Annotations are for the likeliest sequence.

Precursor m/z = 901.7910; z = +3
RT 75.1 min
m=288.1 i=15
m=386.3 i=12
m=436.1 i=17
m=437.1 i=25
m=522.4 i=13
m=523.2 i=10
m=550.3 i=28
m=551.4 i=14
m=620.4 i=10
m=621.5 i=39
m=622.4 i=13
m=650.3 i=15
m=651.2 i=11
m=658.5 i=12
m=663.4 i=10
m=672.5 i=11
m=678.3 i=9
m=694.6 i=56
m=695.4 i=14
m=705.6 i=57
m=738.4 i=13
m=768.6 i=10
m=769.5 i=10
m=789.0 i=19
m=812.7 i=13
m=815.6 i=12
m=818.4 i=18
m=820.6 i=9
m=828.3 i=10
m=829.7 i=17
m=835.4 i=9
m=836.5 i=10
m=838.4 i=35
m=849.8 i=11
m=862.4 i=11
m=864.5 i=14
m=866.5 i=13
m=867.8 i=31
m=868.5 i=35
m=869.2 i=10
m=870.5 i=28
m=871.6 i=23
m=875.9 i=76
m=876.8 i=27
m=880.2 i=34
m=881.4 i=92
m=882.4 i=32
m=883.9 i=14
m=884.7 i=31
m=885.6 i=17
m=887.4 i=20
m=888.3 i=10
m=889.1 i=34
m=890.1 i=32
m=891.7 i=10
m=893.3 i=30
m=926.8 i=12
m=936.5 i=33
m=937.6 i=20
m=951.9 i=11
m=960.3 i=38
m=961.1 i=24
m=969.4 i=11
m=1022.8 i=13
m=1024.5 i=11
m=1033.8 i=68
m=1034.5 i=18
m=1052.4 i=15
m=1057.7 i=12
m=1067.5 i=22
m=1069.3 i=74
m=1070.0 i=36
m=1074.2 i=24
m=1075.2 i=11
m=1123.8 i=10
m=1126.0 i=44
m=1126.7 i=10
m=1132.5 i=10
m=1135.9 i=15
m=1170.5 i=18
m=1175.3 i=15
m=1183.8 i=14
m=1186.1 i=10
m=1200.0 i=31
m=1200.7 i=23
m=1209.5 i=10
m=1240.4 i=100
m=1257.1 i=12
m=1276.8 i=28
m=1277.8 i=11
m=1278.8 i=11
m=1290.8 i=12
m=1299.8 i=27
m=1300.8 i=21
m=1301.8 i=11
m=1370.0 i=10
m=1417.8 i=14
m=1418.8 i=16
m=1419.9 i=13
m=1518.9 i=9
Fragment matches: 288.1 [y(2)], 738.4 [y(6)], 835.4 [y(7)], 936.5 [y(8)], 1290.8 [y(12)], 694.6 [y(13)^2+], 867.8 [y(16)^2+], 960.3 [y(18)^2+], 1033.8 [y(19)^2+], 1069.3 [y(20)^2+], 1126.0 [y(21)^2+], 969.4 [b(9)], 884.7 [b(17)^2+], 1034.5 [y(9)-NH3], 550.3 [b(5)-NH3], 620.4 [b(6)-H2O], 937.6 [y(8) 13C]
Top candidate: QPIDIAFIAPVEPPAADTPSFSELR plus a sodium ion in place of a proton (+21.982 Da), site not determined (prob. 90%)
Source protein: Uncharacterized protein (Tb05.1P6.140, Q57ZS6) | Position in protein: 210-234 | Species: Trypanosoma brucei

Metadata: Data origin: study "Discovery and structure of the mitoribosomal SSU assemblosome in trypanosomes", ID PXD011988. Sample species: Trypanosoma brucei brucei TREU927. Proteolytic enzyme: trypsin. Measurements were performed with LTQ Orbitrap Elite as the instrument. MS2 resolution: low (0.5 m/z tolerance).